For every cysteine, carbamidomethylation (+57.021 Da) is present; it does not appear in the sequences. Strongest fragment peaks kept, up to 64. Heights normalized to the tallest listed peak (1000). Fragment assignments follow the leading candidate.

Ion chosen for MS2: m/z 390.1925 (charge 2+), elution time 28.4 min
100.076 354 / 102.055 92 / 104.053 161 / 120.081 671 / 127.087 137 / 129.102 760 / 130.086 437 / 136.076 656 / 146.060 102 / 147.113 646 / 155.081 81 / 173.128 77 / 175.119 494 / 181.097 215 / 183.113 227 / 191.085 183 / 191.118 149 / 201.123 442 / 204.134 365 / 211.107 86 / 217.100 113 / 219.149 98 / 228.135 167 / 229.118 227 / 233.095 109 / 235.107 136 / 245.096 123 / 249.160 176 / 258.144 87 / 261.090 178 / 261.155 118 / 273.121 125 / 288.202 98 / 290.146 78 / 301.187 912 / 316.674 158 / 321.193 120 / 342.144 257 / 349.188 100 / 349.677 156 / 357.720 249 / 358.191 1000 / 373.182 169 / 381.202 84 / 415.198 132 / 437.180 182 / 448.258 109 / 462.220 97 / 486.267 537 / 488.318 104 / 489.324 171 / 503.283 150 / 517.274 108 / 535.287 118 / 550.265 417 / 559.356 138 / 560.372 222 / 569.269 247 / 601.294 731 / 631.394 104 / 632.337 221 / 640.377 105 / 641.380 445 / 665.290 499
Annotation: 104.053 immonium M, 120.081 immonium F, 129.102 y1-H2O, 130.086 y1-NH3, 147.113 y1, 181.097 b2-CH4SO, 204.134 y2, 217.100 a2, 245.096 b2, 301.187 y3, 316.674 y6++, 358.191 precursor-CH4SO++, 415.198 b4-CH4SO, 448.258 y4, 517.274 y5-H2O, 535.287 y5, 569.269 b6-CH4SO, 632.337 y6
Likeliest peptide: M[+15.9949]PSFPGK 99%
Formula: C35H54N8O10S | Mass error: +2.7 ppm | Backbone bonds with an ion: 6 of 6 | Organism: Marchantia polymorpha | Observed mass: 778.370 Da | Residues the ladder does not order: none

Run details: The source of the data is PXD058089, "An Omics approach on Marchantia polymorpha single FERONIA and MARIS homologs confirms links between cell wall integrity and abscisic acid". The material is from Marchantia polymorpha. Conditions of this sample: run type: fraction series; material: thallus with rhizoids; pooled conditions: Tak-1, Tak-2, Mpfer-1, Mpmri-1; extract: strong cation exchange fractionation; fraction: SCX fraction 5. Proteolytic enzyme: trypsin. MS instrument: Q Exactive Plus | fragmentation: HCD.